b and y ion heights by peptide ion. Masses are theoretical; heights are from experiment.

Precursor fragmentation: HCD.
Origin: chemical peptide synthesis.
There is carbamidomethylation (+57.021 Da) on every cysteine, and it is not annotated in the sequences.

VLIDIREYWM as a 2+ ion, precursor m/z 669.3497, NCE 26
150.0583	239	y1
213.1598	603	b2
326.2438	82	b3
336.1376	224	y2
441.2708	72	b4
501.7846	40	b8^2+
563.2735	152	y8^2+
594.8242	131	b9^2+
710.4559	41	b6
784.3447	108	y5
839.4985	64	b7
897.4287	250	y6
1002.5618	606	b8
1012.4557	582	y7
1125.5398	999	y8
1188.6411	256	b9
1238.6238	81	y9

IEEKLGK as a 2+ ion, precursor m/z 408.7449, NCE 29
147.1128	424	y1
204.1343	125	y2
243.1339	219	b2
317.2183	223	y3
445.3133	102	y4
574.3559	491	y5
703.3985	999	y6

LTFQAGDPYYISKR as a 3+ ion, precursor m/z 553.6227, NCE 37
175.1190	233	y1
215.1390	165	b2
252.1686	14	y4^2+
303.2139	47	y2
333.7003	13	y5^2+
390.2459	340	y3
415.2320	36	y6^2+
463.7584	538	y7^2+
503.3300	396	y4
521.2719	35	y8^2+
549.7825	41	y9^2+
561.3031	12	b5
585.3011	76	y10^2+
666.3933	661	y5
733.3515	16	b7
829.4567	253	y6
926.5094	999	y7
1041.5364	51	y8
1098.5579	139	y9
1169.5950	176	y10
1297.6536	14	y11